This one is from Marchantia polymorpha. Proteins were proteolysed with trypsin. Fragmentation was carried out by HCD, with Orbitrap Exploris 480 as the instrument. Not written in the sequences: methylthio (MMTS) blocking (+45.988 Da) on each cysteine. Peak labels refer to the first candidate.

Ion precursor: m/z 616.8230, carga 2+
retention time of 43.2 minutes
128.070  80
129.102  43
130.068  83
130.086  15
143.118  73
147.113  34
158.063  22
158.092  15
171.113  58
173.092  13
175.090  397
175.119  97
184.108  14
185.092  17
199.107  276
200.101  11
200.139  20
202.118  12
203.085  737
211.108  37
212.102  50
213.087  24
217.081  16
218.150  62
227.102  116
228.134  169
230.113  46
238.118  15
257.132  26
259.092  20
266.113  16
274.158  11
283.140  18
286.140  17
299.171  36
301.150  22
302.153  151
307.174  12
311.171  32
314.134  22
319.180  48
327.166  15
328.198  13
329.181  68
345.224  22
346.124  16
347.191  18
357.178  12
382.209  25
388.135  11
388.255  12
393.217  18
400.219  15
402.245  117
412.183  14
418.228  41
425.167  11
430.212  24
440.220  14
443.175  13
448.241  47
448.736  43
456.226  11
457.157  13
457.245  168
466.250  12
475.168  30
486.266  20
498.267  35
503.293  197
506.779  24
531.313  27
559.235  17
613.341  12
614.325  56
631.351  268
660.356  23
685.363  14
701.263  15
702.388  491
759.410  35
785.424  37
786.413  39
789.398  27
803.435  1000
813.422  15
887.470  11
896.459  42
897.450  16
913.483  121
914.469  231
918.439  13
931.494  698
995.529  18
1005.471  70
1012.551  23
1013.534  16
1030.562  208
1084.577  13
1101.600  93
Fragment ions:
- 175.119: y1 +R
- 345.224: y3 +GL
- 402.245: y4 +G
- 503.293: y5 +T
- 631.351: y6 +Q
- 702.388: y7 +A
- 803.435: y8 +T
- 931.494: y9 +Q
- 466.250: y9++
- 1030.562: y10 +V
- 1101.600: y11 +A
- 203.085: b2 +MA
- 302.153: b3 +V
- 430.212: b4 +Q
- 158.092: y1-NH3
- 328.198: y3-NH3
- 486.266: y5-NH3
- 613.341: y6-H2O
- 614.325: y6-NH3
- 307.174: y6-H2O++
- 685.363: y7-NH3
- 785.424: y8-H2O
- 786.413: y8-NH3
- 393.217: y8-H2O++
- 913.483: y9-H2O
- 914.469: y9-NH3
- 457.245: y9-H2O++
- 1012.551: y10-H2O
- 1013.534: y10-NH3
- 506.779: y10-H2O++
- 1084.577: y11-NH3
- 175.090: a2
- 274.158: a3
- 143.118: int(AV-CO)
- 171.113: int(AV)
- 173.092: int(TA)
- 200.101: int(AQ)
- 200.139: int(VQ-CO)
- 202.118: int(QT-CO)
- 212.102: int(QT-H2O)
- 228.134: int(VQ)
- 230.113: int(QT)
- 283.140: int(QTA-H2O)
- 299.171: int(AVQ)
- 301.150: int(QTA)
- 311.171: int(VQT-H2O)
- 329.181: int(VQT)
- 400.219: int(AVQT)
Top candidate: MAVQTAQTGGLR 99%
Molecular formula: C50H89N17O17S | Share of listed intensity explained: 78% | Bonds covered: 10 of 11 | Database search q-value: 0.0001 | Order taken from the database: G10-L11